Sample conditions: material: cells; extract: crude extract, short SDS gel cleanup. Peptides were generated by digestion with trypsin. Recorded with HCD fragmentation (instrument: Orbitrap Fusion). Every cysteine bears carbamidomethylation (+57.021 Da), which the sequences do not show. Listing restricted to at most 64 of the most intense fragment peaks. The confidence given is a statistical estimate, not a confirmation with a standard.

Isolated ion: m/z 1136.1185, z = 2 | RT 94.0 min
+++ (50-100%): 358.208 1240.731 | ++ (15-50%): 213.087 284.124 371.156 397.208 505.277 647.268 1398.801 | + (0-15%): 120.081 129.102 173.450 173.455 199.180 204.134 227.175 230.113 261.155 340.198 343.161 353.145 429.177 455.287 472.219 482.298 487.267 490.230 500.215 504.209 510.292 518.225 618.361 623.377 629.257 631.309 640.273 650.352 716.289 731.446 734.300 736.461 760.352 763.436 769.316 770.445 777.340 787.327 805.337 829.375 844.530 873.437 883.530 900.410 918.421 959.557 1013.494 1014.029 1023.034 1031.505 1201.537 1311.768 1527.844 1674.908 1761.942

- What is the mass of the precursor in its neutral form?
  From (m/z − 1.00728) × 2 we get 2270.222 Da.

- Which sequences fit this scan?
    ILPDASFESAPALDILLFPGGK, very strong

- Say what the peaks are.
  204.134 = y2 | 261.155 = y3 | 358.208 = y4 | 505.277 = y5 | 618.361 = y6 | 731.446 = y7 | 844.530 = y8 | 959.557 = y9 | 1240.731 = y12 | 1311.768 = y13 | 1398.801 = y14 | 1527.844 = y15 | 1674.908 = y16 | 1761.942 = y17 | 1023.034 = y20++ | 227.175 = b2 | 510.292 = b5 | 873.437 = b8 | 1031.505 = b10 | 129.102 = y1-H2O | 340.198 = y4-H2O | 1014.029 = y20-H2O++ | 1013.494 = b10-H2O | 199.180 = a2 | 482.298 = a5 | 213.087 = internal PD | 284.124 = internal PDA | 371.156 = internal PDAS | 397.208 = internal LPDA | 455.287 = internal LDIL | 518.225 = internal PDASF | 623.377 = internal PALDIL | 647.268 = internal PDASFE | 120.081 = imm. F

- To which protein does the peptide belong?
  Isonitrile hydratase (inhA, A0AA86DXK6, Sulfurospirillum multivorans), residues 55 to 76.